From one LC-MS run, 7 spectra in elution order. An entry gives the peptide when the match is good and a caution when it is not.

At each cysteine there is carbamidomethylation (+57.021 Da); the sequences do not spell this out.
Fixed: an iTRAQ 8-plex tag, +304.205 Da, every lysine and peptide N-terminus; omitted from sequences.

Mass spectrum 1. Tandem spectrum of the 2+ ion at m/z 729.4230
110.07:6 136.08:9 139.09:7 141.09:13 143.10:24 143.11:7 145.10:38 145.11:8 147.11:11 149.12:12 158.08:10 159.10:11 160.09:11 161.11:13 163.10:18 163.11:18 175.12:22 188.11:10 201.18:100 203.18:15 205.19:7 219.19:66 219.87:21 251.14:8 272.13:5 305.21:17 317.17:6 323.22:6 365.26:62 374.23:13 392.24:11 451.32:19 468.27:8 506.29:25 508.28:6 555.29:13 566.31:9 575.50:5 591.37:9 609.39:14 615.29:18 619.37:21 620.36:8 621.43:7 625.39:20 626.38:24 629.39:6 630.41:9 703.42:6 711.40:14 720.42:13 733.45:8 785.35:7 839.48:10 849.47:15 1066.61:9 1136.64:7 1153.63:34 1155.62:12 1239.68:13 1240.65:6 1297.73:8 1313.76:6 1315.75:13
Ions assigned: b2 = 506.29; b3 = 619.37; y1 = 451.32; whole tag = 305.21; b5 = 849.47; y3 = 609.39; b4 = 720.42; b1 = 392.24; y5 = 839.48; y7 = 1066.61; a3 = 591.37; y6-NH3²⁺ = 468.27
Candidate: SNLTEGTK - low, 60%
Measured neutral mass: 1456.831 Da

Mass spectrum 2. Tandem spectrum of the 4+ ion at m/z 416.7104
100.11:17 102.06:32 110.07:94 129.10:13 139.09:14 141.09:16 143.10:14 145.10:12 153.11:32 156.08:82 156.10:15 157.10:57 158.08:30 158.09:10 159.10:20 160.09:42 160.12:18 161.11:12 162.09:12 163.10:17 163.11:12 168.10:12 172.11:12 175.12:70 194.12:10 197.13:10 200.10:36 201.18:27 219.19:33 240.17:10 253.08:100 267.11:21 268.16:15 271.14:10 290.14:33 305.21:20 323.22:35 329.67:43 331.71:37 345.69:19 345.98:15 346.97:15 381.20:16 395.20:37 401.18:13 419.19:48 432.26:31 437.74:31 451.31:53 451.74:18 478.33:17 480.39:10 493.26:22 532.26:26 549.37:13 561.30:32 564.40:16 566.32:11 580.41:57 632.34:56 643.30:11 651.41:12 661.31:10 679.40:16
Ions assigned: imm H = 110.07; y1 = 175.12; y3 = 419.19; b3²⁺ = 329.67; b4²⁺ = 395.20; y2 = 290.14; imm E = 102.06; y4 = 532.26; b6-H2O²⁺ = 493.26; whole tag = 305.21; b5²⁺ = 451.74; y3-H2O = 401.18; y5-H2O = 643.30; y1-NH3 = 158.09; y5 = 661.31
Candidate: HESMLTELEDR - very high, 98%
Mass error: -3.9 ppm
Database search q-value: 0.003
Measured neutral mass: 1662.812 Da

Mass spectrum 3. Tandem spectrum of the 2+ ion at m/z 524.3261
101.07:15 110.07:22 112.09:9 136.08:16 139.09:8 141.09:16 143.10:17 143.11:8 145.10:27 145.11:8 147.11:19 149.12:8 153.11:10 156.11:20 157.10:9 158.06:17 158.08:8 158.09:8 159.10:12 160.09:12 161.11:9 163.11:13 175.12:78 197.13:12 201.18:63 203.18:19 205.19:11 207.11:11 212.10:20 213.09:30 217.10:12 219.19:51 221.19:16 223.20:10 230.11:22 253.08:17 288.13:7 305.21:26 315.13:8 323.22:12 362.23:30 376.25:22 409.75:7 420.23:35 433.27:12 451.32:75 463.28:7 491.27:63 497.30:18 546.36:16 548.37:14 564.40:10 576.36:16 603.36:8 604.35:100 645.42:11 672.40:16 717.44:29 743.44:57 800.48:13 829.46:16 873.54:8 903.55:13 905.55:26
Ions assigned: y1 = 175.12; b1 = 376.25; b3 = 546.36; y6 = 672.40; b2 = 433.27; b4 = 645.42; imm R-NH3 = 112.09; b6 = 873.54; y1-NH3 = 158.09
Candidate: AGIVLDR - low, 45%
Measured neutral mass: 1046.638 Da

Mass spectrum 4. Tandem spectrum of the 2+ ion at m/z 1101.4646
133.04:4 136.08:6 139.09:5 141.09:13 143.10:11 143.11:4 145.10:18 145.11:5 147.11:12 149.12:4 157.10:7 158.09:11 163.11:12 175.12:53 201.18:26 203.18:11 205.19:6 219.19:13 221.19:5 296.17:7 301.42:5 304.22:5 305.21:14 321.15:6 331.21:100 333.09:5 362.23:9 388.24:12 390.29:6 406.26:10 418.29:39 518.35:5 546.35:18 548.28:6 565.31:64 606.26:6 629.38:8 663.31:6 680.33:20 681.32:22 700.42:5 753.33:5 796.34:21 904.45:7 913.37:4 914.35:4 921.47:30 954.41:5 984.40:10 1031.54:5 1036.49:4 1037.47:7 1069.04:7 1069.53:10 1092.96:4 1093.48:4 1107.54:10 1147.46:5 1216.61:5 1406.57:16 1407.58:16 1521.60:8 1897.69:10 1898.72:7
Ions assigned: y3 = 331.21; y1 = 175.12; b3 = 681.32; b4 = 796.34; y12 iso1 = 1407.58; y12 = 1406.57; y1-NH3 = 158.09; y8 = 984.40; b1 = 406.26; y13 = 1521.60; imm Y = 136.08; b2-H2O = 548.28; y5 = 606.26; b3-H2O = 663.31; int(CDG) = 333.09; y6 = 753.33; b6 = 954.41; y9 = 1147.46; y7 = 913.37; imm C(cam) = 133.04; precursor-NH3²⁺ = 1092.96
Candidate: TCDDGTTYACFCDGVR - very high, 99%
Mass error: +0.7 ppm
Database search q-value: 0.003
Measured neutral mass: 2200.915 Da

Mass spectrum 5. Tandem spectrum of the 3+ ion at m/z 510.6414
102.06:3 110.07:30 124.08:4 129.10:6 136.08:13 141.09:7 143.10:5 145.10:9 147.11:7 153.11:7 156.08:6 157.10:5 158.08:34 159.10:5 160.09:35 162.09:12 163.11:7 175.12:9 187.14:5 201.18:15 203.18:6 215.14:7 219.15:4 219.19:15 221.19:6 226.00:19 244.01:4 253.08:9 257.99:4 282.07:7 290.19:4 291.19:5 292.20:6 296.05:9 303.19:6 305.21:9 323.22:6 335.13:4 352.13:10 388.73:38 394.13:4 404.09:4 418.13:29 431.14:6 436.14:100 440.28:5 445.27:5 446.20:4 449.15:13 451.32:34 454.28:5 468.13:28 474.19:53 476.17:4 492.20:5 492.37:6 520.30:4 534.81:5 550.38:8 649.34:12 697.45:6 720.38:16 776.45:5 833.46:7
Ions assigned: y1 = 451.32; b4 = 720.38; b3 = 649.34; y2 = 550.38; b5 = 833.46; y3 = 697.45; b2 = 520.30; imm E = 102.06
Candidate: TNEAIFVK - high, 90%
Mass error: -3.3 ppm
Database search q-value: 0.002
Measured neutral mass: 1528.902 Da

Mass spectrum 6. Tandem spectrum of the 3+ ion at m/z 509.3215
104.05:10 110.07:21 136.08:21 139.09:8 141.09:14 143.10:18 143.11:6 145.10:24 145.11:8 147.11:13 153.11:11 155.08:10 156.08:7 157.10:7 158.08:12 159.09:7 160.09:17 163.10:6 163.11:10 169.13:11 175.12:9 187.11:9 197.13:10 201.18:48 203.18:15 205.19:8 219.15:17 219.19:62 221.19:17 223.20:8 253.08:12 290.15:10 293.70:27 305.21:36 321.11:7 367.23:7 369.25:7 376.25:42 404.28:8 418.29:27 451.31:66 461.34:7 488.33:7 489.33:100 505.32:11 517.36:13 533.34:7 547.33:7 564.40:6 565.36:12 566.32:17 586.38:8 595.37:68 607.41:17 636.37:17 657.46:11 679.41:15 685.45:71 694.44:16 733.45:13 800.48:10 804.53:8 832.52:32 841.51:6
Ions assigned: b2 = 489.33; b4 = 685.45; y3 = 595.37; y1 = 451.31; b1 = 376.25; whole tag = 305.21; b5 = 832.52; y4 = 694.44; b3 = 586.38; a5 = 804.53; a2 = 461.34; y5 = 841.51
Candidate: ALPVFVSGK - high, 95%
Mass error: -4.1 ppm
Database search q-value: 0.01
Measured neutral mass: 1524.943 Da

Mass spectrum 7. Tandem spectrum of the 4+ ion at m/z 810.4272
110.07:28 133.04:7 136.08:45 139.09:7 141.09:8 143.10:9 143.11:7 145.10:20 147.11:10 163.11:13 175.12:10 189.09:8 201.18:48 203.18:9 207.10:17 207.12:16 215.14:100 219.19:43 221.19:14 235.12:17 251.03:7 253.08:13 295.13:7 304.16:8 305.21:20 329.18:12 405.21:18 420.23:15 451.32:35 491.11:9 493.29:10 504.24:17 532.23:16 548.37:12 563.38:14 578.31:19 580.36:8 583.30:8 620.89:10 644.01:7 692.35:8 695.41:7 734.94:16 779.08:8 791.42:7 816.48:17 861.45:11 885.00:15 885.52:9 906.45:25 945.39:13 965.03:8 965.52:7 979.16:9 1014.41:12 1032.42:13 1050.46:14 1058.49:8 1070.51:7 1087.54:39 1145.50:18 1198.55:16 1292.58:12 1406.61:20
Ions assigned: imm Y = 136.08; y1 = 451.32; imm H = 110.07; y8²⁺ = 816.48; y7²⁺ = 734.94; y9²⁺ = 885.00; y4²⁺ = 563.38; y5²⁺ = 620.89; y2 = 580.36; y10²⁺ = 965.03; imm C(cam) = 133.04
Candidate: TGNNVDYEICHYLDDKLEK - high, 90%
Mass error: +1.6 ppm
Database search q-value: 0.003
Measured neutral mass: 3237.680 Da

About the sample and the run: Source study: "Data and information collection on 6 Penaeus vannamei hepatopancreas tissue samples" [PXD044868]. Sample: Penaeus vannamei. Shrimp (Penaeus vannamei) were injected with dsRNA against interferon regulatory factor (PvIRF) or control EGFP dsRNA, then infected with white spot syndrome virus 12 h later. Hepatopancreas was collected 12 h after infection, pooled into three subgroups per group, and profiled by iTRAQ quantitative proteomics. Conditions of this sample: material: hepatopancreas; treatment: white spot syndrome virus infection; time: 12 h post infection. Proteins were digested with trypsin. The peptides were measured on Q Exactive HF.